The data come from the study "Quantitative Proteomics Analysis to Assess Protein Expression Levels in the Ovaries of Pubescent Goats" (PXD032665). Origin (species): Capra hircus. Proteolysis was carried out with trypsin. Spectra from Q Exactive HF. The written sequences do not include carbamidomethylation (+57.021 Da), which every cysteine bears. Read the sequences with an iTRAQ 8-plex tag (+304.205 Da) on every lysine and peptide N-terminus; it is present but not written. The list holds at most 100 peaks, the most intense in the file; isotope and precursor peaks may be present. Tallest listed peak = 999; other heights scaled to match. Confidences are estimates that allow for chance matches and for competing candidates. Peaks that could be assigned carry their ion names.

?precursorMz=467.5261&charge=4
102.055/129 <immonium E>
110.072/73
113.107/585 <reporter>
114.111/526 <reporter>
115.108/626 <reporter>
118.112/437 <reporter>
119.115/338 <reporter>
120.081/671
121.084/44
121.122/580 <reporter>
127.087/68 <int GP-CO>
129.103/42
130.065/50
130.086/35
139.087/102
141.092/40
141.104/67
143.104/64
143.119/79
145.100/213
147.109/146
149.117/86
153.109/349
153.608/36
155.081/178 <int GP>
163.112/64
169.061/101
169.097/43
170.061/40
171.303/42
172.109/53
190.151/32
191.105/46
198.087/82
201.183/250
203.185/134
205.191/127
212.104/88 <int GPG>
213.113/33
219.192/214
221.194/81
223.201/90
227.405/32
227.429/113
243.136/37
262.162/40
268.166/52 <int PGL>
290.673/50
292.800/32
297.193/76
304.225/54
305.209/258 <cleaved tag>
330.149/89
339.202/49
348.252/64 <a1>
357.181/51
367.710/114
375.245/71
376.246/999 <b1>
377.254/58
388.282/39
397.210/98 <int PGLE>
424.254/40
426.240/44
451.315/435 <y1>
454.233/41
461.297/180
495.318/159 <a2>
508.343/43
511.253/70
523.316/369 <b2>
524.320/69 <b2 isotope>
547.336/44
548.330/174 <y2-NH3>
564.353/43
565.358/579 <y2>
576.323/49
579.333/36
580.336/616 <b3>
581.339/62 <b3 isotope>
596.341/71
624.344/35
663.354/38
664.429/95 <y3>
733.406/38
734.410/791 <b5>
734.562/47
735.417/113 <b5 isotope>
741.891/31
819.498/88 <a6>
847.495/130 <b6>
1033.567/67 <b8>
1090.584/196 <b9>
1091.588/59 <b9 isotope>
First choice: AFGPGLEGGLVNK (0.99)
Modifications: only the fixed ones
Theoretical neutral mass: 1866.0825 Da
Mass error: -3.8 ppm
Cleavages seen: 10 of 12
Stretches of unproven order: P4-G5, E7-G8